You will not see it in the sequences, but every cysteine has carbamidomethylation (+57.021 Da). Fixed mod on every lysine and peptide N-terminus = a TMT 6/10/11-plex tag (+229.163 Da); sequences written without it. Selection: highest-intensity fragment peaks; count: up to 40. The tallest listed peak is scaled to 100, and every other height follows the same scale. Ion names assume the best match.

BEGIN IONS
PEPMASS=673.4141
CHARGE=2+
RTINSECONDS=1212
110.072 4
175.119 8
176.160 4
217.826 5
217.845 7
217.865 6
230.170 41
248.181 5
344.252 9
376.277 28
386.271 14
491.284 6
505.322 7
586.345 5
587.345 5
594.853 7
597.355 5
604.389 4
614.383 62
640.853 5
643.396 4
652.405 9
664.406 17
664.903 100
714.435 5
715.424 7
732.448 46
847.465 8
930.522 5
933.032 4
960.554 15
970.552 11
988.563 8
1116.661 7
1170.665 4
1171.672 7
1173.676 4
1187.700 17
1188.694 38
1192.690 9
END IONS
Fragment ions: 376.277: y1; 505.322: y2; 604.389: y3; 732.448: y4; 847.465: y5; 960.554: y6; 386.271: b1; 614.383: b3; 970.552: b6; 714.435: y4-H2O; 715.424: y4-NH3; 597.355: b3-NH3; 664.406: prec-H2O(2+); 664.903: prec-NH3(2+); 230.170: cleaved tag
Best match: RLDQVEK
Estimated confidence: very strong
Other contenders: nothing close
Modified residues: only the fixed ones; Chemical formula: C53[13C]8H106N14[15N]2O17; Theoretical neutral mass: 1344.8131 Da; Mass error: +0.4 ppm; Intensity explained: 66%; Cleavages seen: 6 of 6; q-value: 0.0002; Precursor neutral mass: 1344.814 Da

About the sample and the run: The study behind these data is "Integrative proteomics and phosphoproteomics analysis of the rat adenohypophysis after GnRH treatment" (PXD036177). In terms of species, the sample is from Rattus norvegicus. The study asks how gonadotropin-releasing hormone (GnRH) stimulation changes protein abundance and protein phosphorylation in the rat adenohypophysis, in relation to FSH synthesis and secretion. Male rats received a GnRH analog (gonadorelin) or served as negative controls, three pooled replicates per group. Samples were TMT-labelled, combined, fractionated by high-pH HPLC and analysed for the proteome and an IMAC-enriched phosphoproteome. Experimental condition: material: adenohypophysis; multiplexed conditions: negative control and GnRH (gonadorelin) treated. The digestion used trypsin. Instrument: Q Exactive HF; fragmentation: HCD.